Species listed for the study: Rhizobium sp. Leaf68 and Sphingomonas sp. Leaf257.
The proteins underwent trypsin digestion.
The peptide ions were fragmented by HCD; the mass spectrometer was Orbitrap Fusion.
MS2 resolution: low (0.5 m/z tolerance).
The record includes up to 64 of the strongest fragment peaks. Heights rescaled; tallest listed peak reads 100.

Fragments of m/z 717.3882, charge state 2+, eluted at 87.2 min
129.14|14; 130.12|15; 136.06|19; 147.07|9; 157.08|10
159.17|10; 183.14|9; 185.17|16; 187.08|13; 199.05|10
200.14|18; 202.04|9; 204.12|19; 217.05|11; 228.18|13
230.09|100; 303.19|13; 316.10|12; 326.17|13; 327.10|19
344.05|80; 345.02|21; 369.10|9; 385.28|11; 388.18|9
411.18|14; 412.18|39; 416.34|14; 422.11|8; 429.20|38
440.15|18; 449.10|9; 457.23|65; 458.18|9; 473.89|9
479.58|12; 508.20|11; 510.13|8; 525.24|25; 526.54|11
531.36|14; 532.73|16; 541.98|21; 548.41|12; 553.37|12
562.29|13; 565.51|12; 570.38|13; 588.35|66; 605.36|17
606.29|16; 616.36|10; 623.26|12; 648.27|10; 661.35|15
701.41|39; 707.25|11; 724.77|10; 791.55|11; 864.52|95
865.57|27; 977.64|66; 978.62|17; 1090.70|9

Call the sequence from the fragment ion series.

The precursor is at m/z 717.3882, its charge is 2+, and its neutral mass is 1432.762 Da.

Starting from water plus a proton (19.018), the y series reads from the C-terminus:
y1 147.07: +128.05 = K/Q
y2 204.12: +57.05 = G
y3 303.19: +99.07 = V
y4 416.34: +113.15 = L/I
y5 531.36: +115.02 = D
y6 588.35: +56.99 = G
y7 701.41: +113.06 = L/I
y8 864.52: +163.11 = Y
y9 977.64: +113.12 = L/I
y10 1090.70: +113.06 = L/I
Step from the final y ion to the whole peptide (MH+): 343.07 = a gap (residues unknown)

b-ion series, N-terminus onward, starting at 1.007 (a proton):
b2 230.09: +229.08 = a gap that fits D + N, or K/Q + T (order open)
b3 344.05: +113.96 = N
b4 457.23: +113.18 = L/I

That gives <229.08>NLLYLGDLVG(K/Q); these steps do not settle the rest. Mass does not tell L from I, so L stands for either.

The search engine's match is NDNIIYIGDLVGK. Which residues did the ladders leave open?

- ND: calculated 229.070, observed 229.08
The whole peptide comes to 1432.756 Da, against 1432.762 measured.

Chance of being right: 99%
Peak assignments: 147.07 y_1; 204.12 y_2; 303.19 y_3; 416.34 y_4; 531.36 y_5; 588.35 y_6; 701.41 y_7; 864.52 y_8; 977.64 y_9; 1090.70 y_10; 230.09 b_2; 344.05 b_3; 457.23 b_4; 129.14 y_1-18; 130.12 y_1-17; 187.08 y_2-17; 326.17 b_3-18; 327.10 b_3-17; 440.15 b_4-17; 553.37 b_5-17; 202.04 a_2; 316.10 a_3; 429.20 a_4; 570.38 b_5 or y_6-18; 136.06 immonium Y; 458.18 b_4 13C; 865.57 y_8 13C; 978.62 y_9 13C